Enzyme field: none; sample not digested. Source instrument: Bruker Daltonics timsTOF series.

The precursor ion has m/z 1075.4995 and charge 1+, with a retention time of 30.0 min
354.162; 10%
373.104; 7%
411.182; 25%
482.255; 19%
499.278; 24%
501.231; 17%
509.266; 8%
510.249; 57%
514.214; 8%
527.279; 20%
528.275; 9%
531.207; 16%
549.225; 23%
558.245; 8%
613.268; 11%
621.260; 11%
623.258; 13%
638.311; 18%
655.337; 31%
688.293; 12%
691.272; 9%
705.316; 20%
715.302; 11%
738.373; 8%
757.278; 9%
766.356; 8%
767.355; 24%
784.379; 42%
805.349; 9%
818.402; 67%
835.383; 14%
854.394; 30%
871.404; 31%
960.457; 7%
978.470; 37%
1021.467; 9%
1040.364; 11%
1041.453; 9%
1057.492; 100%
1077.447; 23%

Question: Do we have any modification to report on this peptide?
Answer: No modifications to list.

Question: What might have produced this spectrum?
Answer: QELGVQESW
Reliability: very high, 99%

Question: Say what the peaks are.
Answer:
y4 549.225
y6 705.316
y7 818.402
b5 527.279
b6 655.337
b7 784.379
b8 871.404
y6-NH3 688.293
b4-NH3 411.182
b5-H2O 509.266
b5-NH3 510.249
b6-NH3 638.311
b7-NH3 767.355
a5 499.278
prec-H2O 1057.492
b5 isotope 528.275

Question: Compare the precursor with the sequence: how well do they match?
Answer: Error -5.5 ppm vs. calculated m/z 1075.5055.

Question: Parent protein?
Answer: Transmembrane protein 102 (TMEM102, Q8N9M5), residues 42 to 50.